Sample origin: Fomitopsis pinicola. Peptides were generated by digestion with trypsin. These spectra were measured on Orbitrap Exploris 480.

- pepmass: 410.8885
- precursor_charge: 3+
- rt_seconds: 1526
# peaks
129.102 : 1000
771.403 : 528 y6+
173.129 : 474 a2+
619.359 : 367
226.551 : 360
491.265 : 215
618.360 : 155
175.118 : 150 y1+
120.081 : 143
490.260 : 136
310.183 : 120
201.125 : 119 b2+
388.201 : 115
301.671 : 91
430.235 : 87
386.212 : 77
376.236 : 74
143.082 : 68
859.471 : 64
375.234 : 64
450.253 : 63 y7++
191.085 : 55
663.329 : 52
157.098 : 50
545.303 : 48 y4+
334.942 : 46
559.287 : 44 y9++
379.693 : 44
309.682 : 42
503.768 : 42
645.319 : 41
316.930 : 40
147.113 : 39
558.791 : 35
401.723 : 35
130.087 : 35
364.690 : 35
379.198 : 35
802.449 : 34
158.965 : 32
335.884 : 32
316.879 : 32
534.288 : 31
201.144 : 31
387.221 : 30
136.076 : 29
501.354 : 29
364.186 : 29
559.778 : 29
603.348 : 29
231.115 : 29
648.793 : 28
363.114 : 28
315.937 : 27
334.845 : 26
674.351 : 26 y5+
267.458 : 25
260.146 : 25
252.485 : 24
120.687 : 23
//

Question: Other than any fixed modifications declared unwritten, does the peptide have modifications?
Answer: Modifications to report: none.

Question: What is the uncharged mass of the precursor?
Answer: 1229.644 Da, from (m/z − 1.00728) × 3.

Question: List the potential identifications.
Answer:
1. ISMKPEELQR (confidence 0.99)

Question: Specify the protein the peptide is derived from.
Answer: Plasma membrane ATPase (FOMPIDRAFT_1025507, S8FCA1, Fomitopsis schrenkii), residues 970 to 979.

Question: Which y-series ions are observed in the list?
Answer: y1, y4, y5, y6, y7 and y9.